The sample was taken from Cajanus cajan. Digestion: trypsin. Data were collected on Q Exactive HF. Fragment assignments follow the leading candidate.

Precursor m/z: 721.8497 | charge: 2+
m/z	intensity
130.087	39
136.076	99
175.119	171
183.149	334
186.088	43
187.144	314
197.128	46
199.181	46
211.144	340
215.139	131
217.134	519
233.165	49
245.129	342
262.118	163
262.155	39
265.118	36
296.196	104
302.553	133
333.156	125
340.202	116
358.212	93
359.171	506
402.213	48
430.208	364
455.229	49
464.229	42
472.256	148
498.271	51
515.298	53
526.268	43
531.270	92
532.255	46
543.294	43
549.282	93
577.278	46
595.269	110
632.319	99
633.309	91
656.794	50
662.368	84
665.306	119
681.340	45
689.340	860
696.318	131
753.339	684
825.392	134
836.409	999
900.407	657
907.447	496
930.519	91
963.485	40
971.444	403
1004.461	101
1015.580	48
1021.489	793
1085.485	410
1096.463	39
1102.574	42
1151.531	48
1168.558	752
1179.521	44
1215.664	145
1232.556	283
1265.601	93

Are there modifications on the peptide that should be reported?
Yes. On the peptide: oxidation on M11.

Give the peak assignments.
836.409 y8-CH4SO
689.340 y7-CH4SO
1021.489 y10-CH4SO
1168.558 y11-CH4SO
753.339 y7
900.407 y8
359.171 PFN internal
907.447 y9-CH4SO
1085.485 y10
971.444 y9
430.208 PFNA internal
211.144 b2
183.149 a2
1232.556 y11
175.119 y1
472.256 b4
696.318 y6
333.156 FNA internal
665.306 y12^2
340.202 b3-H2O
595.269 y5
632.319 y6-CH4SO
358.212 b3
531.270 y5-CH4SO
633.309 y12-CH4SO^2
515.298 a5
656.794 y12-NH3^2
455.229 b4-NH3
577.278 PFNAF internal
526.268 b5-NH3
543.294 b5
464.229 y4

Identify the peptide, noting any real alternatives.
LPFNAFGTMAM(ox)AR
How sure: 95%
Alternative assignments: none close

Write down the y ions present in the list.
y1, y4, y5, y6, y7, y8, y9, y10, y11 and y12.

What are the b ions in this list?
b2, b3, b4 and b5.

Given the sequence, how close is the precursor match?
With a calculated m/z of 721.8496, the error comes to +0.2 ppm.